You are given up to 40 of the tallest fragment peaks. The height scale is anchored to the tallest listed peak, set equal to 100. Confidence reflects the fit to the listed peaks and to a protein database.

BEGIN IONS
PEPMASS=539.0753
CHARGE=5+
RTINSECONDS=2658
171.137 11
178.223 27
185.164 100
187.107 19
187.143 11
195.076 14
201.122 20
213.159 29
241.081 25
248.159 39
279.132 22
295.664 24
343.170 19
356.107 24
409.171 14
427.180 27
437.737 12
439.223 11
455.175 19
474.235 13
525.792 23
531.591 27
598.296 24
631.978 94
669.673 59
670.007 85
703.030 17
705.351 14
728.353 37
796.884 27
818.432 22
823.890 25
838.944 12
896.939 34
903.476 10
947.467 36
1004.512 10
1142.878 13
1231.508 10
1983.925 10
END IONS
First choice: LVEEDVLTSIHIEEHEIDARDTK, 0.99
Mass error: +0.1 ppm; Share of listed intensity explained: 65%; Source protein: DNA-directed RNA polymerase subunit beta (rpoB, P60281); Organism: Mycolicibacterium smegmatis; Residues whose order the peaks leave open: L1-V2, E3-V6, S9-I10, I12-H15, A19-D21, T22-K23
Peaks accounted for: a2 (185.16); SI internal (201.12); b2 (213.16); y2 (248.16); y5 2+ (295.66); DAR internal (343.17); y13 3+ (531.59); y15 3+ (598.30); y16 3+ (631.98); y17 3+ (669.67); y17 3+ 13C (670.01); y6 (705.35); y12 2+ (728.35); y13 2+ (796.88); y7 (818.43); y15 2+ (896.94); y8 (947.47)

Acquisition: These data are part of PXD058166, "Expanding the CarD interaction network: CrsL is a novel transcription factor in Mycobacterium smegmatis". The sample under study is from Mycolicibacterium smegmatis. The sample: material: cells; genotype: CarD-FLAG; treatment: anhydrotetracycline induction; dose: 1 ng/mL anhydrotetracycline; time: stationary phase (24 h); medium: Middlebrook 7H9 with 0.2% glycerol and 0.05% Tween 80; extract: anti-FLAG immunoprecipitation eluate. Enzymatic digestion was performed using trypsin. The instrument in this experiment was Orbitrap Fusion Lumos; ions were fragmented by HCD.